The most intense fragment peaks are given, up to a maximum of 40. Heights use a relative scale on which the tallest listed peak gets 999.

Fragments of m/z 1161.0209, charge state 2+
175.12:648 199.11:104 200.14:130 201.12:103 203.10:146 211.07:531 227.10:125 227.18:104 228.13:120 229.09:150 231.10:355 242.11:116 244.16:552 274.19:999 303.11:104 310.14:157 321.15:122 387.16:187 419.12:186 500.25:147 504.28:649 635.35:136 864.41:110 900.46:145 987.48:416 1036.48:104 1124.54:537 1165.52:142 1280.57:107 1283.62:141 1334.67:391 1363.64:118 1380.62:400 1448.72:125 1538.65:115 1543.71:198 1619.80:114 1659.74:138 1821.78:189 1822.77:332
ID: ASNNIYDYTNETANDVFDVR 90%
Molecular formula: C99H145N27O38
Calculated monoisotopic mass: 2320.0244 Da
Intensity explained: 36%
Bonds covered: 8 of 19
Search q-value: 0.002
Neutral mass: 2320.027 Da
Peptide ends: one end was not made by the enzyme
Peak assignments: 274.19 y2 | 175.12 y1 | 1380.62 y12 | 1822.77 y15 M+1 | 1543.71 y13 | 1821.78 y15 | 387.16 b4 | 500.25 b5 | 635.35 y5 | 1363.64 y12-NH3 | 864.41 y7

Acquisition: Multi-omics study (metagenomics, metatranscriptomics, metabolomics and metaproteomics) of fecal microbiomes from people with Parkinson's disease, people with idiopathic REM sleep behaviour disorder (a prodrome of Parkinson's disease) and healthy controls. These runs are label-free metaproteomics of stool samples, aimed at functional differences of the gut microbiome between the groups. Sample details: organism: human gut metagenome; material: feces. The peptides result from digestion with trypsin. Note that the instrument was Q Exactive HF.